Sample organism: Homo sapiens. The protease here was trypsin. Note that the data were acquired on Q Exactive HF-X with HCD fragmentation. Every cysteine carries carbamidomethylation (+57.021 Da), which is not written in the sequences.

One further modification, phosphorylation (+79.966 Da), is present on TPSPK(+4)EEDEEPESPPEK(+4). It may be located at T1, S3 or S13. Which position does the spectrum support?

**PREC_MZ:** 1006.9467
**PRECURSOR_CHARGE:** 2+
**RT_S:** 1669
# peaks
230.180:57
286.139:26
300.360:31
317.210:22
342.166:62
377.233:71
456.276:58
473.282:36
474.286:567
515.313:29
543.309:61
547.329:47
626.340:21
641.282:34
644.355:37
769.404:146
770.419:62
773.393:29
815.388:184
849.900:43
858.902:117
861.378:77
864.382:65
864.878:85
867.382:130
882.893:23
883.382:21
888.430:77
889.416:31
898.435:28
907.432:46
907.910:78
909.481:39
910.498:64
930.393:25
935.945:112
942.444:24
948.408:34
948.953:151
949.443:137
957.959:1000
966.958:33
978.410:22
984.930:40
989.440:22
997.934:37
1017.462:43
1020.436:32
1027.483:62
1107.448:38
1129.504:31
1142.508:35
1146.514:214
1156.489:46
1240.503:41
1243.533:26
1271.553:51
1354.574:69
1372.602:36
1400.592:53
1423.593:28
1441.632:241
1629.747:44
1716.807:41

It sits on S13: TPSPK(+4)EEDEEPES(ph)PPEK(+4). y7 at 867.382, b8 at 888.430 and b10 at 1146.514 will fit S13 but will not fit S3. The fragment evidence, y7 at 867.382, b8 at 888.430 and b10 at 1146.514, agrees with S13 but not with T1.

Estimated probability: 0.99
Matched peaks: 957.959 (precursor-H3PO4++) | 474.286 (y4) | 1441.632 (b13-H3PO4) | 1146.514 (b10) | 815.388 (y14-H3PO4++) | 769.404 (y7-H3PO4) | 867.382 (y7) | 858.902 (y15-H3PO4++) | 864.878 (y14++ 13C) | 907.910 (y15++) | 888.430 (b8) | 377.233 (y3) | 1354.574 (b12-H2O) | 864.382 (y14++) | 1027.483 (y9-H3PO4) | 543.309 (y5-H3PO4) | 456.276 (y4-H2O) | 230.180 (int(PK(+4))) | 1400.592 (y12-H3PO4) | 1271.553 (y11-H3PO4) | 907.432 (y16-H3PO4++) | 1629.747 (y14-H3PO4) | 1017.462 (b9) | 1716.807 (y15-H3PO4) | 1240.503 (y10) | 1107.448 (y9-H2O) | 997.934 (precursor-H2O++) | 644.355 (b6) | 1372.602 (b12) | 1142.508 (y10-H3PO4) | 641.282 (y5) | 1129.504 (b10-NH3) | 773.393 (b7) | 515.313 (b5) | 898.435 (y8-H3PO4) | 286.139 (b3) | 882.893 (b16-H3PO4++) | 978.410 (y8-H2O) | 317.210 (int(SPK(+4))) | 626.340 (b6-H2O)